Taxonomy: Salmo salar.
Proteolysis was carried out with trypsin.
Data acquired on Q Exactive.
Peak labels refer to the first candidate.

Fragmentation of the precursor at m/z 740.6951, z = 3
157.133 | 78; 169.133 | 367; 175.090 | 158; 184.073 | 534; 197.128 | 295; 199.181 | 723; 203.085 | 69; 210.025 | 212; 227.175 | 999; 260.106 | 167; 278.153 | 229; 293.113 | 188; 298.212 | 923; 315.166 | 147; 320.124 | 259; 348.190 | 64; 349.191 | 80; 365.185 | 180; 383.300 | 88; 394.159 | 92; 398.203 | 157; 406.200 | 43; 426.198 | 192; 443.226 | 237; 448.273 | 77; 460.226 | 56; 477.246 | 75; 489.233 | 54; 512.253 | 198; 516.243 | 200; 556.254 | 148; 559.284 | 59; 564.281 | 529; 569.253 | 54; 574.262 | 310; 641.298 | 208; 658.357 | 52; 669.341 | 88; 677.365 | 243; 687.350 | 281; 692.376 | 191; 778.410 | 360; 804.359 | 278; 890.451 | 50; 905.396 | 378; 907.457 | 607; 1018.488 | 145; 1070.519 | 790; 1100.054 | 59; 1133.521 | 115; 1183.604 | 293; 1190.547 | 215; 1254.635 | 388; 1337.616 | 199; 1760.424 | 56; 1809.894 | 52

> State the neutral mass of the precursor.
Using (m/z − 1.00728) × 3, the mass is 2219.063 Da.

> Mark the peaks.
278.153: y2
315.166: SNI internal
320.124: FGD internal
365.185: y3
394.159: TYE internal
426.198: b4-NH3
443.226: b4
512.253: y4
516.243: PVFGD internal
556.254: b5-H2O
574.262: b5
641.298: y5
669.341: b6-H2O
687.350: b6
804.359: y6
905.396: y7
1018.488: y8
1070.519: b10-NH3
1133.521: y9
1190.547: y10
1337.616: y11

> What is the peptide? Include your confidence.
QSNIMIPVFGDLTYEFSMK, near certain

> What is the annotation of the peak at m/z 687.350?
The ion observed at m/z 687.350 is b6. It represents the first 6 residues (QSNIMI), charge 1+.

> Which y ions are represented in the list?
y2, y3, y4, y5, y6, y7, y8, y9, y10 and y11.

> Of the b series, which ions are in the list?
b4, b5 and b6.

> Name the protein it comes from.
Apolipoprotein B-100 (LOC106571178, A0A1S3M854), residues 2790 to 2808.